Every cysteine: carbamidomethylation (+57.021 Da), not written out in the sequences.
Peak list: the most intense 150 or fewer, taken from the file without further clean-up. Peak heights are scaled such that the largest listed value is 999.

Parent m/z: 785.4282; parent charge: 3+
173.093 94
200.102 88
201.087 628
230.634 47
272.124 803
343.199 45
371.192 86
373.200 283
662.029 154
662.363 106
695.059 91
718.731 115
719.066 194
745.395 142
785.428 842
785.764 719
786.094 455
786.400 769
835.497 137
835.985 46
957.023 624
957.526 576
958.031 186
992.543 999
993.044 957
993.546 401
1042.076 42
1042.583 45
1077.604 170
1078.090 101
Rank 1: AEAVAGADKLLQLTLDIGDERR, probability 90%
Mods: none
Formula: C100H172N30O35
Explained intensity: 87%
Bond coverage: 6 of 21
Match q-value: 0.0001
Protein's organism: Pseudomonas putida
Neutral mass: 2353.263 Da
Residues the ladder does not order: A1-E2, G6-D16, I17-D19, E20-R22
Explained peaks:
mz,ion
992.543,y18 2+
993.044,y18 2+ isotope
785.428,p 3+
272.124,b3
785.764,p 3+ isotope
201.087,b2
957.023,y17 2+
957.526,y17 2+ isotope
786.094,p 3+ 2nd isotope
993.546,y18 2+ 2nd isotope
373.200,y6 2+
719.066,y20 3+ isotope
958.031,y17 2+ 2nd isotope
1077.604,y20 2+
745.395,y6
718.731,y20 3+
173.093,a2
695.059,y19 3+
200.102,int. AGA
371.192,b4
230.634,y3 2+
343.199,a4
1042.583,y19 2+ isotope
1042.076,y19 2+

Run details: organism=Pseudomonas putida KT2440. Experimental condition: strain: PaW85 (KT2440 isogenic); material: whole cells; genotype: rluA deletion; medium: M9 glucose + casamino acids; time: mid-log phase. Digestion enzyme: trypsin. The peptides were measured on LTQ Orbitrap XL.